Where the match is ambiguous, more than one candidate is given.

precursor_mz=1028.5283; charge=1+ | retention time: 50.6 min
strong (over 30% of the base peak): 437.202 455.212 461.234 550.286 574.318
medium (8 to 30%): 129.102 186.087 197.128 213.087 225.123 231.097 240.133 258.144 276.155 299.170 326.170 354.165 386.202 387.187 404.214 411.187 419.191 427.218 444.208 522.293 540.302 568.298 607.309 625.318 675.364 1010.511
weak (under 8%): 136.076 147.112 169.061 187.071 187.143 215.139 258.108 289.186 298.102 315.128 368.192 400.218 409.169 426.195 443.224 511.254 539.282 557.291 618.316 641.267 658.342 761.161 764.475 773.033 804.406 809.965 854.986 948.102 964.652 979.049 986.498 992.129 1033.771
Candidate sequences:
#1 [Gln->pyro-Glu]-QLETLGQEK | confident, 99%
Elemental formula: C44H73N11O17; Monoisotopic mass: 1027.5186 Da; Precursor mass error: +2.4 ppm; Intensity explained: 79%; Backbone bonds with an ion: 7 of 8; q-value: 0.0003; Order not fixed by the main ion series: Q1-L2
Annotated peaks: 147.11 y1, 276.16 y2, 404.21 y3, 461.23 y4, 574.32 y5, 675.36 y6, 804.41 y7, 225.12 b2, 354.17 b3, 455.21 b4, 568.30 b5, 625.32 b6, 129.10 y1-H2O, 258.14 y2-H2O, 386.20 y3-H2O, 443.22 y4-H2O, 444.21 y4-NH3, 557.29 y5-NH3, 658.34 y6-NH3, 437.20 b4-H2O, 550.29 b5-H2O, 607.31 b6-H2O, 197.13 a2, 326.17 a3, 427.22 a4, 540.30 a5, 1010.51 p-H2O, 186.09 int(GQ), 187.14 int(TL-CO), 213.09 int(ET-H2O), 215.14 int(TL), 231.10 int(ET), 258.11 int(QE), 299.17 int(LGQ), 315.13 int(GQE), 400.22 int(TLGQ)

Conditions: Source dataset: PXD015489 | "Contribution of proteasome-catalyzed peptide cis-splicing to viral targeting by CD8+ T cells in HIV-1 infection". The sample under study is from Homo sapiens. Sample details: strain: C8166; material: T cell line cells; treatment: HIV-1 IIIB infection; extract: HLA class I-bound peptides (W6/32 immunoprecipitation). The samples were not digested with a protease. Mass spectrometer used: Orbitrap Fusion Lumos.